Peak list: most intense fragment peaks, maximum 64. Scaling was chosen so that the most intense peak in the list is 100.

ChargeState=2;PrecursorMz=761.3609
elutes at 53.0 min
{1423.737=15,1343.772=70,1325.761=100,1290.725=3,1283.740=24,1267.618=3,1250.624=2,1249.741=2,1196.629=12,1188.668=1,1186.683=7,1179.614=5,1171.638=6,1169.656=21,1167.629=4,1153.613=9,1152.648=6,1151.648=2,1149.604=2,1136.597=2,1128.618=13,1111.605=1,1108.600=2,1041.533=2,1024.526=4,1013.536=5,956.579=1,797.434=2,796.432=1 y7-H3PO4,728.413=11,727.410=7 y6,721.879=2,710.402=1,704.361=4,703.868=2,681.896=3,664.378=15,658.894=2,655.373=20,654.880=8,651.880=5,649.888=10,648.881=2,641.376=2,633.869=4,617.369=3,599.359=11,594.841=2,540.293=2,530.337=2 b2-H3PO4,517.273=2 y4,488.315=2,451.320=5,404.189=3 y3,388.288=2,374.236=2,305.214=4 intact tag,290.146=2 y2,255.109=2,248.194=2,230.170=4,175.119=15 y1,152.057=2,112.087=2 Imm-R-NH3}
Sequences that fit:
  (tmtpro)-S(ph)RS(ph)PLLNDR (prob. 90%)
PTMs: a TMTpro tag on the N-terminus, phosphorylation on S1 and phosphorylation on S3
Monoisotopic mass: 1520.7074 Da
Explained intensity: 8%
Residues the ladder does not order: S1-S3, P4-L5

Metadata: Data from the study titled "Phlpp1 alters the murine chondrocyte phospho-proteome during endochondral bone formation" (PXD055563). The sample was prepared from Mus musculus. Conditions of this sample: material: chondrocytes; extract: phosphopeptide enriched (Fe-NTA); fraction: 05. Cleavage enzyme: trypsin. Instrument used: Orbitrap Fusion Lumos.